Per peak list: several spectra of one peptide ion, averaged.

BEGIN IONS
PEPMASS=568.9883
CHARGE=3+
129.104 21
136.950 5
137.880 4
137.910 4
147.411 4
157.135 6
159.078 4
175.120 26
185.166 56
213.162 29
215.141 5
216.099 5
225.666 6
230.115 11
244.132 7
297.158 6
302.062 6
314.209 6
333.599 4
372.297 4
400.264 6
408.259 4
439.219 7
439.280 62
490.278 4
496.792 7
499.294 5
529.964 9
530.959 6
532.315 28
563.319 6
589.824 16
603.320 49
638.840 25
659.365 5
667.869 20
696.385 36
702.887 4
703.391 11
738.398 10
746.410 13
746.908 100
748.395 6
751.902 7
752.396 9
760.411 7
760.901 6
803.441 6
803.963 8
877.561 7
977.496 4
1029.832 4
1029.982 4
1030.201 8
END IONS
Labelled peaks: 159.078 = TG internal | 175.120 = y1 | 185.166 = a2 | 213.162 = b2 | 215.141 = LT internal | 216.099 = TGG internal | 314.209 = b3 | 400.264 = y3 | 439.280 = y7(2+) | 496.792 = y8(2+) | 532.315 = y9(2+) | 563.319 = parent-NH3(3+) | 589.824 = y10(2+) | 659.365 = y12-NH3(2+) | 667.869 = y12(2+) | 696.385 = y13(2+) | 738.398 = y14-NH3(2+) | 746.908 = y14(2+) | 803.441 = y15(2+) | 877.561 = y7
Top hit: VLTGGVDAN[Deamidated]ALHRPKR, 0.99
Calculated monoisotopic mass: 1703.9431 Da; Share of listed intensity explained: 60%; Cleavages seen: 10 of 15; Protein: Transcription termination factor Rho (rho, P0AG30); Position in protein: 284-299; Order taken from the database: G5-V6, A10-R13, P14-K15

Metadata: The origin of the sample is Escherichia coli. Acquired with HCD fragmentation.